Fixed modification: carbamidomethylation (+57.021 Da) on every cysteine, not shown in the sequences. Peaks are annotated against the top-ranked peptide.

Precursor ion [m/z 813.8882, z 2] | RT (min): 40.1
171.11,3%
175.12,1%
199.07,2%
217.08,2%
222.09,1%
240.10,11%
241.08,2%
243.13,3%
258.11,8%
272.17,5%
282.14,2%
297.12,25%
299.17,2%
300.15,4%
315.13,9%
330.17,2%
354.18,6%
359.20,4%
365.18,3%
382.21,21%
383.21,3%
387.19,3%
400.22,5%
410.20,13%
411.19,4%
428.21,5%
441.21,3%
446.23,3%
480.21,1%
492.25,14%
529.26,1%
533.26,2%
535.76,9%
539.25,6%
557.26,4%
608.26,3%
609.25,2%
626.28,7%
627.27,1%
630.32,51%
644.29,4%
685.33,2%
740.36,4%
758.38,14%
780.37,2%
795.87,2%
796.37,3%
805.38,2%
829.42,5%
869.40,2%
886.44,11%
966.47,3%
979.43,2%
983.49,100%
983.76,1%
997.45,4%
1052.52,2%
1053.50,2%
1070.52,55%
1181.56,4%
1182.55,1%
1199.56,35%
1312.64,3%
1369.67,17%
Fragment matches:
ion	m/z
y1 +R	175.12
y2 +P	272.17
y3 +S	359.20
y4 +S	446.23
y5 +S	533.26
y6 +P	630.32
y7 +Q	758.38
y8 +A	829.42
y9 +G	886.44
y10 +P	983.49
y10^2	492.25
y11 +S	1070.52
y11^2	535.76
y12 +E	1199.56
y13 +L	1312.64
y14 +G	1369.67
y14^2	685.33
b2 +EQ	258.11
b3 +G	315.13
b4 +L	428.21
b5 +E	557.26
b6 +S	644.29
b9 +PGA	869.40
b10 +Q	997.45
y10-17	966.47
y11-18	1052.52
y11-17	1053.50
b2-18	240.10
b2-17	241.08
b3-18	297.12
b4-18	410.20
b4-17	411.19
b5-18	539.25
b6-18	626.28
a4	400.22
int GL	171.11
int ES-18	199.07
int ES	217.08
int LE	243.13
int GLE-18	282.14
int QGL	299.17
int GLE	300.15
int PGAQ	354.18
Rank 1: EQGLESPGAQPSSSPR [0.99]
Modified residues: none; Intensity explained: 88%; Backbone bonds with an ion: 14 of 15; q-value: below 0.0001; Protein: Alpha-taxilin (Txlna, G3H949); Residues: 513-528; Neutral mass: 1625.762 Da; Stretches of unproven order: E1-Q2

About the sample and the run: Sample: Cricetulus griseus. Experimental condition: strain: CHO-K1 (monoclonal antibody producing); material: cells; medium: SFM-II; treatment: 37 °C (no shift). Digestion enzyme: trypsin. Instrument and fragmentation method: Orbitrap Eclipse, HCD.